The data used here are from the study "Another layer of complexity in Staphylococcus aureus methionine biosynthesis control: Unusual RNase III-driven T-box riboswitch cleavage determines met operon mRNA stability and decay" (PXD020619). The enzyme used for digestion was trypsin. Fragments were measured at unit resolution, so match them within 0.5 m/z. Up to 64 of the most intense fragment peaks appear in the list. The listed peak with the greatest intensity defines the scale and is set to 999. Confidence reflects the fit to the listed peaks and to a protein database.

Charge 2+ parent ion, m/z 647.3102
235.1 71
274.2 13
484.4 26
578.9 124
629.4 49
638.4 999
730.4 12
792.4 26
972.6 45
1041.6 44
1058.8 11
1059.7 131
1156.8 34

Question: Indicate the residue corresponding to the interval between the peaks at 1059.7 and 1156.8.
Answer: The gap is 97.1, which matches proline (P), residue mass 97.1.

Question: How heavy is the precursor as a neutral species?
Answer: Evaluating 2 × (m/z − 1.00728) gives 1292.606 Da.

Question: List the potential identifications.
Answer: HPSEIMDEVAR(+10)
Posterior probability: 99%
Other contenders: none

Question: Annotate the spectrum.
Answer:
ion	m/z
b2	235.1
y4	484.4
y10(2+)	578.9
prec-H2O(2+)	638.4
y6	730.4
b7-H2O	792.4
y8	972.6
y9-H2O	1041.6
y9	1059.7
y10	1156.8

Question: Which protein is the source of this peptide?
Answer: Putative formate dehydrogenase SAV2309 (SAV2309, Q931G2), residues 747 to 757.